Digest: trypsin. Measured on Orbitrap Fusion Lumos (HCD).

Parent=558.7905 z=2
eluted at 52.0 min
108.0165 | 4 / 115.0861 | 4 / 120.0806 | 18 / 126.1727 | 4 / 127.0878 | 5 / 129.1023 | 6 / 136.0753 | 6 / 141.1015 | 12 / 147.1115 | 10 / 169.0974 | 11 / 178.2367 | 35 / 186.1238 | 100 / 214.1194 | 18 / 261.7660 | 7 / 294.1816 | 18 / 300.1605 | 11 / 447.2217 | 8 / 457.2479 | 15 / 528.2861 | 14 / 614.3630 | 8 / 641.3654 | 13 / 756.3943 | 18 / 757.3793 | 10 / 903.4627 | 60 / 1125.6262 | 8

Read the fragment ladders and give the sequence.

The precursor ion at m/z 558.7905 carries charge 2+, so its neutral mass is 1115.566 Da.

y ions in order from the C-terminus, measured from water plus a proton (19.018):
y1 147.1115: +128.0937 = K
y2 294.1816: +147.0701 = F
y3 457.2479: +163.0663 = Y
y4 528.2861: +71.0382 = A
y5 641.3654: +113.0793 = L/I
y6 756.3943: +115.0289 = D
y7 903.4627: +147.0684 = F
Step from the final y ion to the whole peptide (MH+): 213.11 = a gap (could be G + R, or N + V, in either order)

Partial sequence: <gap 213.11>FDLAYFK. Mass does not tell L from I, so L stands for either.

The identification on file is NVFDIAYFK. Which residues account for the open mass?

The gap of 213.11 is NV, calculated 213.111.
The peptide's calculated mass is 1115.565 Da.

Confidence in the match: 0.99
Explained peaks:
a2	186.12
y7	903.46
immonium F	120.08
y6	756.39
y2	294.18
b2	214.12
y3	457.25
y4	528.29
y5	641.37
y1	147.11
int(FDIA)	447.22
immonium Y	136.08
y1-H2O	129.10